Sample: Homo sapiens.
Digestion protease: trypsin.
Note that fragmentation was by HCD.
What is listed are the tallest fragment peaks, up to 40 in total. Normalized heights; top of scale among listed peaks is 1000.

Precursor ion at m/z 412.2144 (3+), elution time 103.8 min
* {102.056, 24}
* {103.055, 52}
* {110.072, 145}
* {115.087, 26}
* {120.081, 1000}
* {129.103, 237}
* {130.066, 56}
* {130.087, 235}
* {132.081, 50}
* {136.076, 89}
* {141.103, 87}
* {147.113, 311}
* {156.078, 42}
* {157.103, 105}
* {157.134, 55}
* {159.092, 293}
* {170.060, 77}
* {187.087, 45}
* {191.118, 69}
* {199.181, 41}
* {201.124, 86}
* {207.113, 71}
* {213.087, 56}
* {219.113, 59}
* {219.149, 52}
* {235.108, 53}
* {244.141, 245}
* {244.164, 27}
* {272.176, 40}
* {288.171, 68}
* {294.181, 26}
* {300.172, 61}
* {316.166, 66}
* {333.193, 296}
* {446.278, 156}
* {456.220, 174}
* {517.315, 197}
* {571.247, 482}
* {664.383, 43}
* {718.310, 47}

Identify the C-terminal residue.
K, that is, lysine.

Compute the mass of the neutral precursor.
Multiplying (m/z − 1.00728) by 3 gives a neutral mass of 1233.621 Da.

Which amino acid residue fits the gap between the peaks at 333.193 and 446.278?
The residue matching the gap of 113.085 is leucine or isoleucine (L/I), residue mass 113.084.

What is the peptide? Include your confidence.
RSPN[Deamidated]DFALWK (confident, 99%)

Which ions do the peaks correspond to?
immonium F 120.08, y1-H2O 129.10, y1-NH3 130.09, y1 147.11, immonium W 159.09, int FA-CO 191.12, int PN[Deamidated] 213.09, int FA 219.11, b2 244.14, int LW-CO 272.18, int LW 300.17, y2-NH3 316.17, y2 333.19, y3 446.28, b4 456.22, y4 517.32, b5 571.25, y5 664.38, b6 718.31

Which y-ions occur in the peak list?
y1, y2, y3, y4 and y5.

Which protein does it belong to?
Cysteine--tRNA ligase, cytoplasmic (CARS1, P49589), residues 315 to 324.

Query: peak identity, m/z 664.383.
The signal at m/z 664.383 corresponds to y5, namely the last 5 residues (FALWK), charge 1+.

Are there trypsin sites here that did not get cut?
Yes, 1: after R1.